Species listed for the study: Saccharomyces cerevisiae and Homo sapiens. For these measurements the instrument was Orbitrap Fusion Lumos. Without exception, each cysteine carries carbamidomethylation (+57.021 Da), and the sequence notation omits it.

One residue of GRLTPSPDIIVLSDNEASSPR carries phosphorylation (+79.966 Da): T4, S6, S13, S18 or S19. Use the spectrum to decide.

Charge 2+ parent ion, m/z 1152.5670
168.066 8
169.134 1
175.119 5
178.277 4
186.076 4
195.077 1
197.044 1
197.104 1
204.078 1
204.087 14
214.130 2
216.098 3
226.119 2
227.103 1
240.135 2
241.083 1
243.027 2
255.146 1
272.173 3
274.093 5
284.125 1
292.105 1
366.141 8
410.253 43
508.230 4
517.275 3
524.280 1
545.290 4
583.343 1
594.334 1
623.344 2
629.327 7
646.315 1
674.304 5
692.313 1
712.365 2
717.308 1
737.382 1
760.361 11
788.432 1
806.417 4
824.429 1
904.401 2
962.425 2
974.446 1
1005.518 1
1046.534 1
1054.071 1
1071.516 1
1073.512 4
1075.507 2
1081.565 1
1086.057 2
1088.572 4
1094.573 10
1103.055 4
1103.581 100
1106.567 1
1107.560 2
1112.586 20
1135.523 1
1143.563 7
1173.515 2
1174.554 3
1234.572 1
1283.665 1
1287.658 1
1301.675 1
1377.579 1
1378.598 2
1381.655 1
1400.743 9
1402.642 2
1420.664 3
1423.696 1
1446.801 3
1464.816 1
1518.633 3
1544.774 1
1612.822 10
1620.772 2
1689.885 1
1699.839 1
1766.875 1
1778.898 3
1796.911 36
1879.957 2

When tested against b4 at 508.230, y16 at 1699.839 and y17 at 1796.911, the placement at T4 holds and the placement at S6 does not. y13 at 1400.743, y15 at 1612.822 and y17 at 1796.911 can be matched with the modification on T4, but not with it on S13. The signal assigned to y7 at 760.361, y15 at 1612.822 and y17 at 1796.911 is compatible with T4 and not with S18. The position is T4, as in GRLT(+79.97)PSPDIIVLSDNEASSPR.

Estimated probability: 0.99
Assigned peaks:
175.119  y1
197.104  b2-NH3
214.130  b2
255.146  y2-NH3
272.173  y2
410.253  b4-H3PO4
508.230  b4
517.275  y5
594.334  b6-H3PO4
623.344  int. PSPDII
646.315  y6
674.304  b6-H2O
692.313  b6
760.361  y7
806.417  b8-H3PO4
904.401  b8
962.425  y9
1075.507  y10
1103.581  precursor-H3PO4²⁺
1143.563  precursor-H2O²⁺
1287.658  y12
1400.743  y13
1446.801  b14-H3PO4
1544.774  b14
1612.822  y15
1689.885  b16-H3PO4
1699.839  y16
1778.898  y17-H2O
1796.911  y17
1879.957  y18-H3PO4